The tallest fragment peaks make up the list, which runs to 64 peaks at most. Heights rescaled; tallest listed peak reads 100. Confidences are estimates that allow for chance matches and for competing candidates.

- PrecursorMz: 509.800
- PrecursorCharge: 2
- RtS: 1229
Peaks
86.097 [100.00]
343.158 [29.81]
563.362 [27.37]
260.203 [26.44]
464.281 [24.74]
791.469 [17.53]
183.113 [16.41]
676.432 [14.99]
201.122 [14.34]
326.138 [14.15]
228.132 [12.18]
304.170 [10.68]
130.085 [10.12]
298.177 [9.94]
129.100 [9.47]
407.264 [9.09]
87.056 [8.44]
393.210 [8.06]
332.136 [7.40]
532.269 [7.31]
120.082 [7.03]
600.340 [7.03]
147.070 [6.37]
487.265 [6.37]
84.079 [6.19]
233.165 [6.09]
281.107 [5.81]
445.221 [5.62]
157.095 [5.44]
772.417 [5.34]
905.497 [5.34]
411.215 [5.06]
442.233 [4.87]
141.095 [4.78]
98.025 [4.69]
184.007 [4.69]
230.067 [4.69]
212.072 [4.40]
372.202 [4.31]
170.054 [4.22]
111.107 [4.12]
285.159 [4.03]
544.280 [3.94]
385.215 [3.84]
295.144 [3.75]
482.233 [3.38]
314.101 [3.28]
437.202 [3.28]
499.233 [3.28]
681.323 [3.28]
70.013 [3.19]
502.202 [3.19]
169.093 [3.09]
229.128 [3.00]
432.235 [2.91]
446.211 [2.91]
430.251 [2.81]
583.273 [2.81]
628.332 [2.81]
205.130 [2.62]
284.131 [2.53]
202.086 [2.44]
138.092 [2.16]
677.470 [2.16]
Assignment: INDIVGFLK
Est. probability: 99%
Formula: C48H79N11O13 | Calculated monoisotopic mass: 1017.5859 Da | Share of listed intensity explained: 59% | Bonds covered: 7 of 8 | From protein: Triosephosphate isomerase (Tpi, A4ZXC4) | Taxon: Apis mellifera | Neutral mass: 1017.585 Da | Termini: one end was not made by the enzyme
Peak annotations:
m/z 260.203: y2
m/z 407.264: y3
m/z 464.281: y4
m/z 563.362: y5
m/z 676.432: y6
m/z 791.469: y7
m/z 905.497: y8
m/z 228.132: b2
m/z 343.158: b3
m/z 129.100: y1-H2O
m/z 130.085: y1-NH3
m/z 326.138: b3-NH3
m/z 157.095: VG internal
m/z 442.233: NDIV internal
m/z 84.079: imm K-NH3
m/z 86.097: imm L/I
m/z 87.056: imm N
m/z 120.082: imm F

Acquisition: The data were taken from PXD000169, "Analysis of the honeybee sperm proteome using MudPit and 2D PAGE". In terms of species, the sample is from Apis mellifera. The study catalogues the proteins of honeybee sperm. Sperm was separated from seminal fluid of pooled ejaculates from sexually mature males and analysed by 2D PAGE with LC-MS of spots and by gel-free MudPIT. The sample: material: sperm; time: adult male, 2-3 weeks after emergence; method: MudPIT, strong cation exchange then C18, Agilent QTOF. The protease used was trypsin.